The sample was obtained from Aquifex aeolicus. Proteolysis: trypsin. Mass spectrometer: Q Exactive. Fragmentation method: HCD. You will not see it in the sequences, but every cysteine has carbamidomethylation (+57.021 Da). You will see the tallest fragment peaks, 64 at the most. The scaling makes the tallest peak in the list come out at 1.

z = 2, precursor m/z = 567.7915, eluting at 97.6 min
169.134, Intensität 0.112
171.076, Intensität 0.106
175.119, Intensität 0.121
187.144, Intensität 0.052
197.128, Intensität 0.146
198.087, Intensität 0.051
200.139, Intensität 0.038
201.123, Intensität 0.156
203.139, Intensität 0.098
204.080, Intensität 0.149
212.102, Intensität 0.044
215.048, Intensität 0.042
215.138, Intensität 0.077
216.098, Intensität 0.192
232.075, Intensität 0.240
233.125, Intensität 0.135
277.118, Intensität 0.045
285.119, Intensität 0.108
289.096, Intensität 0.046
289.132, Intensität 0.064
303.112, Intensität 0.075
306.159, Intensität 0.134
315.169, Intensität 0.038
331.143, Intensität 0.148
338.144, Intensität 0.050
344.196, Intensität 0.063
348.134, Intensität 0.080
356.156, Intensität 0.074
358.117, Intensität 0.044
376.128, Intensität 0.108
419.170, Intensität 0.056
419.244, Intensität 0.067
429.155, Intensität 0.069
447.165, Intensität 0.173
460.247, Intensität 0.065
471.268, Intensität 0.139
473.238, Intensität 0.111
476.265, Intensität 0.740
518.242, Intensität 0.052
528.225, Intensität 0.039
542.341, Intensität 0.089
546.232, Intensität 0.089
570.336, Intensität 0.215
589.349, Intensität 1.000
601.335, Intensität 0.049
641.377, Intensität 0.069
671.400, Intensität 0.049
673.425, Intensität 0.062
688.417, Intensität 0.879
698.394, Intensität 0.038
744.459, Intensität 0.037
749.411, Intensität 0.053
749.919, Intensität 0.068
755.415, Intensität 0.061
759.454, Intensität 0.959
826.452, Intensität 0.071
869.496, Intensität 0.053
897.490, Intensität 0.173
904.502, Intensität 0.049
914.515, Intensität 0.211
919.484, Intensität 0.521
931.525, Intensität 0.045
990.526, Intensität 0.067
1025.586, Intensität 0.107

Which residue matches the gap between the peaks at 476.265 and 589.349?
The two peaks differ by 113.084; this matches leucine or isoleucine (L/I), residue mass 113.084.

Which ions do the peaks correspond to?
  175.119 y1
  306.159 y2
  419.244 y3
  476.265 y4
  589.349 y5
  688.417 y6
  759.454 y7
  919.484 y8
  460.247 y8^2
  990.526 y9
  216.098 b3
  376.128 b4
  447.165 b5
  546.232 b6
  289.132 y2-NH3
  198.087 b3-H2O
  358.117 b4-H2O
  429.155 b5-H2O
  528.225 b6-H2O
  348.134 a4
  419.170 a5
  518.242 a6
  204.080 int. AC-CO
  232.075 int. AC
  289.096 int. GAC
  303.112 int. ACA
  331.143 int. CAV

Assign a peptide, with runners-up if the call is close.
SGACAVLGIMR - 0.99

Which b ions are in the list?
b3, b4, b5 and b6.

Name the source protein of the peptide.
Probable cytosol aminopeptidase (pepA, O67868), residues 282 to 292.